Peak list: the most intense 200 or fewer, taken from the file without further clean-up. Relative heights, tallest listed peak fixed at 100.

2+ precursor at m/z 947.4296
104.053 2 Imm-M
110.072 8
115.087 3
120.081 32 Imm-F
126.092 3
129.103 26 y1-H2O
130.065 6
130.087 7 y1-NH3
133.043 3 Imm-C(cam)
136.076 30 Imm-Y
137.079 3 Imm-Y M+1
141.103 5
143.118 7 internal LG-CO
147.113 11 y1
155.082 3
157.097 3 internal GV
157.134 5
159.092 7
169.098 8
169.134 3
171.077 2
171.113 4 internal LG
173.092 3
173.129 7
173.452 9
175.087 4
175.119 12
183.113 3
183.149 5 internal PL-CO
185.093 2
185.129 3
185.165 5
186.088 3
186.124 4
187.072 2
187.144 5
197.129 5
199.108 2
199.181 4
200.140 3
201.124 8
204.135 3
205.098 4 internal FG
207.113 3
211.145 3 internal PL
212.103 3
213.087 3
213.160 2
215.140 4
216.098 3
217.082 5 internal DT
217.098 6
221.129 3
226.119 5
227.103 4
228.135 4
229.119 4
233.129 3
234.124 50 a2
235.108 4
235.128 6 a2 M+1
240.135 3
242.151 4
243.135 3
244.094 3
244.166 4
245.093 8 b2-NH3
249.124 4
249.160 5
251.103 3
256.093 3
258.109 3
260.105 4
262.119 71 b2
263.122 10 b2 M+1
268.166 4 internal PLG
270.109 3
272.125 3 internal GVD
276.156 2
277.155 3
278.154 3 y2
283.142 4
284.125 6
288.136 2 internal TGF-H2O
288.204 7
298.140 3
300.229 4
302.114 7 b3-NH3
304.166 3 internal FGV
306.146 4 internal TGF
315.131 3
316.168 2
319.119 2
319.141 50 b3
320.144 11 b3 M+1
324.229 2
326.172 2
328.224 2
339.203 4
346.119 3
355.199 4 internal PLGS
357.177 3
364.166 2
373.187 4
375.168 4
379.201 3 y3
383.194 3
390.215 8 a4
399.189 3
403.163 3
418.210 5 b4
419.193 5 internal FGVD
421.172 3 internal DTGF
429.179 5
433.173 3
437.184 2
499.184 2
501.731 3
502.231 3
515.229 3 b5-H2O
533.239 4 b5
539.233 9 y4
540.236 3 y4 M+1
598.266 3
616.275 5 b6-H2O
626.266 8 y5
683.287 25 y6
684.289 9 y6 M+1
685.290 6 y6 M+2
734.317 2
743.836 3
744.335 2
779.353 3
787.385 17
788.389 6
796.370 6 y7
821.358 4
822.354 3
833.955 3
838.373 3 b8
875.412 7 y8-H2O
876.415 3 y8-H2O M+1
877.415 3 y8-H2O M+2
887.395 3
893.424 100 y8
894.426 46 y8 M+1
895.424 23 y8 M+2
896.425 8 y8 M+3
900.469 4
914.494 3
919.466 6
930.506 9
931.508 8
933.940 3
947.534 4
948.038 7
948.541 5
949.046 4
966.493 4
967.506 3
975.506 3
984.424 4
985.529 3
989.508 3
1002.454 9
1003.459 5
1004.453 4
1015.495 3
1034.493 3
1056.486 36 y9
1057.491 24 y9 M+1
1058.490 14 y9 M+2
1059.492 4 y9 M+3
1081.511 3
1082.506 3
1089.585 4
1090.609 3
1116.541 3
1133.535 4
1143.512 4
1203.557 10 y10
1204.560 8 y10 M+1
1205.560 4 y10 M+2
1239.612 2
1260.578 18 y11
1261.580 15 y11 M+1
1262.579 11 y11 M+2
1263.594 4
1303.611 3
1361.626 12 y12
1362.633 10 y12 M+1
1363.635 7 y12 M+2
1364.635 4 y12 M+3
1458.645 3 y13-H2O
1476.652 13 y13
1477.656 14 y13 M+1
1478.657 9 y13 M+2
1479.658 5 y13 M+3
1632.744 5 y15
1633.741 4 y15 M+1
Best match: NFGVDTGFYPLGSC[Carbamidomethyl]TMK (prob. 99%)
Mods: carbamidomethylation on C14; Formula: C84H124N20O26S2; Monoisotopic mass: 1892.8437 Da; Mass error: +0.5 ppm; Matched intensity: 64%; Cleavages seen: 15 of 16; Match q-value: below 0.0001

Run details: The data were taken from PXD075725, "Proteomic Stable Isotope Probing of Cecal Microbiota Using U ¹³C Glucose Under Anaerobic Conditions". Recorded for this sample: organism: mouse cecal microbiota; treatment: 100% U-13C glucose labelling; medium: deoxygenated M9 medium with 0.3 g/L sodium thioglycolate; setting: anaerobic incubation. The enzyme used for digestion was trypsin. The instrument was Orbitrap Fusion Lumos, and the fragmentation method was HCD.